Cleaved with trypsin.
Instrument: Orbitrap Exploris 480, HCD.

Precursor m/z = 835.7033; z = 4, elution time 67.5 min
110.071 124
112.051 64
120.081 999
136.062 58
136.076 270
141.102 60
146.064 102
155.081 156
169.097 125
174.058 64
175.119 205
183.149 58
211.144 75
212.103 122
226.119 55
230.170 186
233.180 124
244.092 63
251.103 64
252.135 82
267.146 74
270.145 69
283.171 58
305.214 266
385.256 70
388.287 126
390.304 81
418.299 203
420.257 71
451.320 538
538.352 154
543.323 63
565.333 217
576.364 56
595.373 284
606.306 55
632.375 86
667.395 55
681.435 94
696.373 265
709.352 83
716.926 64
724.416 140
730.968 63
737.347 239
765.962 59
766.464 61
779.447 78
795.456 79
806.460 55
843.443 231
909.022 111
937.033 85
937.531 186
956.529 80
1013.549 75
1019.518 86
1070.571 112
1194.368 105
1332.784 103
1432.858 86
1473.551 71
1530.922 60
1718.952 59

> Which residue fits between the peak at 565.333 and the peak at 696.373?
gap=131.040; residue=methionine (M); residue mass=131.040

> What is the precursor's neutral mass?
Using (m/z − 1.00728) × 4, the mass is 3338.784 Da.

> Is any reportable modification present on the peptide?
Yes, namely a TMTpro tag on the N-terminus, oxidation on M2 and a TMTpro tag on K22.

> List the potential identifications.
  (+304.21)-IM(+15.99)MFIGGPATQGPGMVVGDELK(+304.21)TPIR, 0.98

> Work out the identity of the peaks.
120.081 = F immonium, 175.119 = y1, 212.103 = GGP internal, 226.119 = GPA internal, 252.135 = PAT-H2O internal, 270.145 = PAT internal, 305.214 = whole tag, 385.256 = y3, 390.304 = a1, 418.299 = b1, 565.333 = b2, 632.375 = b3-CH4SO, 696.373 = b3, 765.962 = y11^2, 766.464 = y11^2 M+1, 779.447 = b4-CH4SO, 843.443 = b4, 937.033 = y15^2, 937.531 = y15^2 M+1, 956.529 = b5, 1013.549 = b6, 1070.571 = b7, 1332.784 = y9, 1530.922 = y11

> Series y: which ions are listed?
y1, y3, y9, y11 and y15.